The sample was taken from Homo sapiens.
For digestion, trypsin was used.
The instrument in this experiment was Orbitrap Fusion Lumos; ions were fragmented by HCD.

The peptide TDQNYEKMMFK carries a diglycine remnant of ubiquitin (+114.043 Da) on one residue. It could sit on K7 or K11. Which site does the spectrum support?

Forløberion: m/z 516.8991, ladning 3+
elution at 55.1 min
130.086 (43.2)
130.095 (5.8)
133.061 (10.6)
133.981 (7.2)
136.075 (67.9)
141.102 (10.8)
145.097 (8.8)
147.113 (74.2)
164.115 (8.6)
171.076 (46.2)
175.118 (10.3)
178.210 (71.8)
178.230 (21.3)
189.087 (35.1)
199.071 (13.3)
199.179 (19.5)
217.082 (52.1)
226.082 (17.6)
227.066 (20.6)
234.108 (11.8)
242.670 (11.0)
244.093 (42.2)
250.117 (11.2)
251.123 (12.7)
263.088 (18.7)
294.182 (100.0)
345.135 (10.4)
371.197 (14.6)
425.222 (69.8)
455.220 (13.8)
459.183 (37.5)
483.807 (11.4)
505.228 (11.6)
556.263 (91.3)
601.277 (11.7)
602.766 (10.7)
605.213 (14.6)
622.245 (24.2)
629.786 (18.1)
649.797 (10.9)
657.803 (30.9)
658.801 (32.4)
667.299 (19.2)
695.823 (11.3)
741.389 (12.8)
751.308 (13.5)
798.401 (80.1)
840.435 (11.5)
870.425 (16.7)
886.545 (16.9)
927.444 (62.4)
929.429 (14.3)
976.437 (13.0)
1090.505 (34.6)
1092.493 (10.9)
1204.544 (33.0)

Placement on K7 fits y1 at 147.113, y2 at 294.182 and y4 at 556.263; placement on K11 does not. The location is K7: TDQNYEK(gg)MMFK.

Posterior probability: 99%
Explained peaks:
130.086: y1-17
136.075: Imm-Y
147.113: y1
189.087: a2
199.071: b2-18
217.082: b2
244.093: int(DQ)
263.088: int(MM)
294.182: y2
425.222: y3
455.220: y6-18^2
459.183: b4
505.228: int(K(gg)MM)
556.263: y4
605.213: b5-17
622.245: b5
657.803: y9-18^2
798.401: y5
927.444: y6
1090.505: y7
1204.544: y8